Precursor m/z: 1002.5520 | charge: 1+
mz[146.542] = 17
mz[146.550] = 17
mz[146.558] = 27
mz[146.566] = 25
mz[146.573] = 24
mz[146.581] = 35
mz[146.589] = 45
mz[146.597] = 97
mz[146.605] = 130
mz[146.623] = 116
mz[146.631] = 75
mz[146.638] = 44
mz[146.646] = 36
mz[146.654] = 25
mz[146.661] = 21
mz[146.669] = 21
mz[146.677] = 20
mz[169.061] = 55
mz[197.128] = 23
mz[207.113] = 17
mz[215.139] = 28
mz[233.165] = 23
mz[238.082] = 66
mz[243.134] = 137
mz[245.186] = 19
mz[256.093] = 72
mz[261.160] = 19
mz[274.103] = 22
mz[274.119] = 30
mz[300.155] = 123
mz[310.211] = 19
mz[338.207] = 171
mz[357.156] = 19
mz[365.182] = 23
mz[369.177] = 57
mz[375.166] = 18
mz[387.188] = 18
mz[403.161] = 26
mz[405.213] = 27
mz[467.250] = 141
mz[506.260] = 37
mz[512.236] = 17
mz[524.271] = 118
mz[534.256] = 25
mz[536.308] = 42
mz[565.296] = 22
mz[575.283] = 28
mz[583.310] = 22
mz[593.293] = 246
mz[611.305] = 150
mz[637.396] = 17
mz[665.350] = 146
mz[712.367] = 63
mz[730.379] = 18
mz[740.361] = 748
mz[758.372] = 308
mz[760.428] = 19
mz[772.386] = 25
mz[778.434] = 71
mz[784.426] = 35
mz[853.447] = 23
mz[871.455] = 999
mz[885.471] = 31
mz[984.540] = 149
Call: [-17.0265]-QILEGSFLL - confident
Elemental formula: C48H75N9O14; Theoretical neutral mass: 1001.5433 Da; Error: +1.4 ppm; Explained intensity: 74%; Source protein: ETS-related transcription factor Elf-4 (ELF4, Q99607); Taxon: Homo sapiens; Measured neutral mass: 1001.545 Da
Ion assignments: a2 at 197.13 | LE-CO internal at 215.14 | FL-CO internal at 233.17 | LE internal at 243.13 | y2 at 245.19 | EGS-H2O internal at 256.09 | FL internal at 261.16 | EGS internal at 274.10 | LEG internal at 300.16 | a3 at 310.21 | b3 at 338.21 | LEGS internal at 387.19 | GSFL internal at 405.21 | b4 at 467.25 | b5-H2O at 506.26 | b5 at 524.27 | y5 at 536.31 | a6 at 583.31 | b6-H2O at 593.29 | b6 at 611.31 | y6 at 665.35 | a7 at 730.38 | b7-H2O at 740.36 | b7 at 758.37 | y7-H2O at 760.43 | y7 at 778.43 | b8-H2O at 853.45 | b8 at 871.46 | p-H2O at 984.54

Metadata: Organism of origin: Homo sapiens. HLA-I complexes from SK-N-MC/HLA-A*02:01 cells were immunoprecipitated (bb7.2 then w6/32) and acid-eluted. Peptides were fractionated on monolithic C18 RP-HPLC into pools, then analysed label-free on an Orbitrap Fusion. Conditions of this sample: run type: fraction series; strain: SK-N-MC expressing HLA-A*02:01; material: cells; health: Ewing sarcoma; treatment: untreated; extract: HLA class I peptides (bb7.2 immunoprecipitation); fraction: 8. Enzyme field: none; sample not digested. Spectrometer: Orbitrap Fusion.